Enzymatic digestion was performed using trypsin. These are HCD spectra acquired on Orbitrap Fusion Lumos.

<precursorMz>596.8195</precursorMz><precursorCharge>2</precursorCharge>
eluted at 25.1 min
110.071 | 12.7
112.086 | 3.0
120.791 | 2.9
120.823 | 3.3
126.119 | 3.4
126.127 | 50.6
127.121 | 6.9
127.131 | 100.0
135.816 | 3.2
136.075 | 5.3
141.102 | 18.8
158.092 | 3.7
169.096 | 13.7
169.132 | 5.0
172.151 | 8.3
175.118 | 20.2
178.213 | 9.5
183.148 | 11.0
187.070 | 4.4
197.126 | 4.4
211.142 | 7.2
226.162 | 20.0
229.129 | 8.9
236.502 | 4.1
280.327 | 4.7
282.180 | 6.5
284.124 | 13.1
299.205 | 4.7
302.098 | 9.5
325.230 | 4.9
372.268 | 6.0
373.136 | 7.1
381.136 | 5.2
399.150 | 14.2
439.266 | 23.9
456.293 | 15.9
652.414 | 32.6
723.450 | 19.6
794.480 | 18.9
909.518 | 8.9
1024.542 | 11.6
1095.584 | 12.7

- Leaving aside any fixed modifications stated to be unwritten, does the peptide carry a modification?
  No reportable modification.

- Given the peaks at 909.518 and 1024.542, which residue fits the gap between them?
  With a residue mass of 115.027, aspartate (D) matches the gap of 115.024.

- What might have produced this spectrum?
  PADDAAPVPIAR 99%

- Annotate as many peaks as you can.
  y(1) at 175.118, y(4) at 456.293, y(6) at 652.414, y(7) at 723.450, y(8) at 794.480, y(9) at 909.518, y(10) at 1024.542, y(11) at 1095.584, b(2) at 169.096, b(3) at 284.124, b(4) at 399.150, y(1)-NH3 at 158.092, y(2)-NH3 at 229.129, y(4)-NH3 at 439.266, b(4)-H2O at 381.136, a(2) at 141.102, PV-CO internal at 169.132, PI-CO internal at 183.148, AD internal at 187.070, PV internal at 197.126, PI internal at 211.142, PIA internal at 282.180, ADD internal at 302.098, ADDA internal at 373.136, Imm-R-NH3 at 112.086